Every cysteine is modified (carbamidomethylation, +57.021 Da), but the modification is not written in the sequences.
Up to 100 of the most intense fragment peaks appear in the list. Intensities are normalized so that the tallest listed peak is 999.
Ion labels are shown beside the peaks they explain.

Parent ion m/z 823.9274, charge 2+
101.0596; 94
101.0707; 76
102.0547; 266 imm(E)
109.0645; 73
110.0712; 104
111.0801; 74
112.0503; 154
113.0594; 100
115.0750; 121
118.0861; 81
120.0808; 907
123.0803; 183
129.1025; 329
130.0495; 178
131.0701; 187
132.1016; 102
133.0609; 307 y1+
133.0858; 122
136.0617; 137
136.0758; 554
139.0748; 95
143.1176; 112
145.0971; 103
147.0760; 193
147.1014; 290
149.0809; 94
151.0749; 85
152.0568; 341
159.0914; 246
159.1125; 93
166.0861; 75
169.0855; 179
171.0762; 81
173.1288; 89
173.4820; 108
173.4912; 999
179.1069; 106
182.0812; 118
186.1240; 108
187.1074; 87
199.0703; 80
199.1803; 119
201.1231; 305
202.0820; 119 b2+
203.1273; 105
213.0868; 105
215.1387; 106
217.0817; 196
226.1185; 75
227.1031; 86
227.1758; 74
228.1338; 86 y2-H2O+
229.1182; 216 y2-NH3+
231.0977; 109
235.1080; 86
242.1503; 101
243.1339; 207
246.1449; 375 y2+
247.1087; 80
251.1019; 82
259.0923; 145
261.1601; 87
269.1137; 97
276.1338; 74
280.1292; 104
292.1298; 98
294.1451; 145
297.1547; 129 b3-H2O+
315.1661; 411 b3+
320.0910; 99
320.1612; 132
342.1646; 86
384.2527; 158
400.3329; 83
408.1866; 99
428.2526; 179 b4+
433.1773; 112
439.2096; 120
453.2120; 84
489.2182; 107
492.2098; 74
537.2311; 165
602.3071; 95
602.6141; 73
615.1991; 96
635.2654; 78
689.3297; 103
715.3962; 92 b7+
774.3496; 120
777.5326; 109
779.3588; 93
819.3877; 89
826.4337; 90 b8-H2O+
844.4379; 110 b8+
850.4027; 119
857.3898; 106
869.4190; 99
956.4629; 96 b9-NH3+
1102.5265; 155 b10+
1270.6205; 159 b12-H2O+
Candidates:
1. NSLISSLEEEVSILN (99%)
Mods: none
Monoisotopic mass: 1645.8410 Da
Error: -0.5 ppm
Protein: Nuclear mitotic apparatus protein 1 (NUMA1, Q14980)
Location: 1224-1238
Taxon: Homo sapiens
Termini: one end was not made by the enzyme
Order not fixed by the main ion series: N1-S2, S5-L7, V11-I13

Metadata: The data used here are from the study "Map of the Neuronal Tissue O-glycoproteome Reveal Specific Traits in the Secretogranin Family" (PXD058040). Sample organism: Homo sapiens. Sample conditions: strain: SH-SY5Y; material: conditioned culture medium (secretome); genotype: wild type; medium: serum-free RPMI. Peptides were produced with trypsin as the protease. Data were collected with HCD fragmentation on Orbitrap Fusion.